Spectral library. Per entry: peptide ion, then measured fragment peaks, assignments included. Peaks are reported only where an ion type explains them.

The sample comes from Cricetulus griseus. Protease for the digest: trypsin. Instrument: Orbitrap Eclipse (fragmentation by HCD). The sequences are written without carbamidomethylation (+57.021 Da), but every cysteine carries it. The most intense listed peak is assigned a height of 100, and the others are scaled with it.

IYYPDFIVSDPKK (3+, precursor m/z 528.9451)
[249.159, 79%] (a2)
[277.154, 30%] (b2)
[360.155, 34%] (int(PDF))
[372.259, 100%] (y3)
[376.150, 16%] (int(YPD))
[473.241, 30%] (int(PDFI))
[573.315, 40%] (y10 2+)
[574.322, 51%] (y5)
[654.848, 14%] (y11 2+)
[673.390, 64%] (y6)
[771.369, 12%] (a6)
[786.471, 21%] (y7)
[799.355, 22%] (b6)
[933.533, 21%] (y8)
[1048.570, 28%] (y9)
[1145.626, 34%] (y10)
Estimated probability: 0.99

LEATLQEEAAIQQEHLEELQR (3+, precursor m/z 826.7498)
[175.119, 17%] (y1)
[214.155, 19%] (int(LQ-CO))
[215.138, 69%] (a2)
[242.150, 24%] (int(LQ))
[243.133, 100%] (b2)
[258.108, 10%] (int(QE))
[314.169, 31%] (b3)
[397.207, 38%] (b4-H2O)
[415.218, 29%] (b4)
[510.293, 12%] (b5-H2O)
[528.300, 10%] (b5)
[545.308, 17%] (y4)
[646.815, 18%] (y10-NH3 2+)
[655.329, 17%] (y10 2+)
[674.349, 20%] (y5)
[711.870, 25%] (y11 2+)
[747.385, 38%] (y12 2+)
[782.906, 36%] (y13 2+)
[787.430, 21%] (y6)
[838.421, 11%] (y14-H2O 2+)
[847.426, 44%] (y14 2+)
[911.948, 77%] (y15 2+)
[924.487, 29%] (y7)
[958.463, 12%] (b17-H2O 2+)
[966.973, 28%] (y16-H2O 2+)
[967.465, 73%] (b17 2+)
[975.977, 65%] (y16 2+)
[1032.516, 49%] (y17 2+)
[1053.523, 28%] (y8)
[1083.054, 26%] (y18 2+)
[1118.569, 30%] (y19 2+)
[1181.590, 29%] (y9)
[1292.616, 10%] (y10-NH3)
[1309.642, 54%] (y10)
[1422.729, 23%] (y11)
[1493.767, 18%] (y12)
[1564.813, 11%] (y13)
Estimated probability: 0.99

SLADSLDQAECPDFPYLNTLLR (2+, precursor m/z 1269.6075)
[175.119, 24%] (y1)
[474.218, 9%] (b5)
[569.283, 8%] (b6-H2O)
[616.382, 18%] (y5)
[702.327, 9%] (b7)
[812.380, 8%] (b8-H2O)
[846.407, 12%] (y14-NH3 2+)
[901.425, 12%] (b9)
[989.576, 51%] (y8)
[1030.469, 8%] (b10)
[1136.641, 30%] (y9)
[1190.494, 7%] (b11)
[1251.665, 10%] (y10)
[1348.721, 100%] (y11)
[1508.747, 51%] (y12)
[1637.783, 38%] (y13)
[1708.829, 30%] (y14)
[1819.881, 10%] (y15-NH3)
[1836.897, 14%] (y15)
[1951.909, 20%] (y16)
Estimated probability: 0.99

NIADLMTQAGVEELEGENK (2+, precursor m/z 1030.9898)
[200.139, 100%] (a2)
[228.134, 64%] (b2)
[261.155, 30%] (y2)
[299.173, 19%] (b3)
[300.154, 23%] (int(IAD))
[414.198, 72%] (b4)
[447.219, 38%] (y4)
[510.255, 13%] (b5-NH3)
[527.281, 38%] (b5)
[576.262, 27%] (y5)
[658.325, 21%] (b6)
[689.347, 27%] (y6)
[759.357, 16%] (b7)
[818.391, 17%] (y7)
[887.414, 13%] (b8)
[947.433, 40%] (y8)
[1022.466, 12%] (precursor-NH3 2+)
[1046.505, 16%] (y9)
[1103.524, 87%] (y10)
[1174.556, 77%] (y11)
[1285.586, 21%] (y12-NH3)
[1302.604, 34%] (y12)
[1403.675, 93%] (y13)
[1534.699, 49%] (y14)
[1647.809, 14%] (y15)
[1762.846, 14%] (y16)
[1833.832, 22%] (y17)
Estimated probability: 0.99

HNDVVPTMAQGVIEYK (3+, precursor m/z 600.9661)
[296.196, 27%] (int(VVP))
[310.176, 23%] (y2)
[367.138, 15%] (b3)
[421.211, 14%] (y3-H2O)
[439.218, 17%] (y3)
[466.203, 37%] (b4)
[552.298, 15%] (y4)
[565.271, 100%] (b5)
[708.392, 49%] (y6)
[745.351, 37%] (b7-H2O)
[763.370, 31%] (b7)
[775.407, 15%] (y14 2+)
[819.434, 21%] (y7-NH3)
[836.456, 18%] (y7)
[907.491, 31%] (y8)
[1139.567, 12%] (y10)
Estimated probability: 0.95